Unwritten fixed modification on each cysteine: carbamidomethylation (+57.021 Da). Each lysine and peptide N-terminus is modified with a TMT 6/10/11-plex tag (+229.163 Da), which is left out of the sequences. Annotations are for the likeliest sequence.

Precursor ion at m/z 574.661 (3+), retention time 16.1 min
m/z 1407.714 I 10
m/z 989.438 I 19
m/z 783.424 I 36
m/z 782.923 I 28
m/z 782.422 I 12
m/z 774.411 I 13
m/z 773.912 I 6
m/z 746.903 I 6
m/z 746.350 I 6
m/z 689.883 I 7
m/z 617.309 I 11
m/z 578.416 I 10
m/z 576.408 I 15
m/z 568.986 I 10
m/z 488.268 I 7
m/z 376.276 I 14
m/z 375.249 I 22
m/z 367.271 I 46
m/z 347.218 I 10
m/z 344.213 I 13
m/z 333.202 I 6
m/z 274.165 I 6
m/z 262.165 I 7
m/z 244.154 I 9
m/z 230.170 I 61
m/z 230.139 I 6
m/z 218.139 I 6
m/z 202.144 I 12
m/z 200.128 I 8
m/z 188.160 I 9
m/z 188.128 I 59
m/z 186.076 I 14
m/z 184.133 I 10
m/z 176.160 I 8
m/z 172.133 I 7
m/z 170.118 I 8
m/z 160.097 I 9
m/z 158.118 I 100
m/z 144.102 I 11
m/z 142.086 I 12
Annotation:
- y1 +K, 376.276
- y2^2 +K, 367.271
- y8^2, 689.883
- b1 +N, 344.213
- b3 +GS, 488.268
- b4 +E, 617.309
- b5 +E, 746.350
- b7 +QD, 989.438
- prec-NH3^3, 568.986
- cleaved tag, 230.170
Putative peptide: NGSEEQDKK
Chance of being right: 0.99
Lower-ranked matches: nothing close
Calculated monoisotopic mass: 1720.9564 Da | Share of listed intensity explained: 29% | Backbone bonds with an ion: 6 of 8 | Source protein: Kinectin (Ktn1, Q61595) | Location: 174-182 | Precursor neutral mass: 1720.961 Da | Order not fixed by the main ion series: G2-S3, Q6-D7

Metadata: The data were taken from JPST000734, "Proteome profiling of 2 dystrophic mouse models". Species of origin: Mus musculus. Sample details: strain: C57BL/6 background; material: tibialis anterior muscle; health: mixed: healthy and Duchenne muscular dystrophy models; time: 16 weeks of age; multiplexed genotypes: wild type, mdx, mdx52 (3 mice each); fraction: IEF fraction 65. Digestion of the proteins employed trypsin. The mass spectrometer used was Q Exactive, with HCD as the fragmentation method.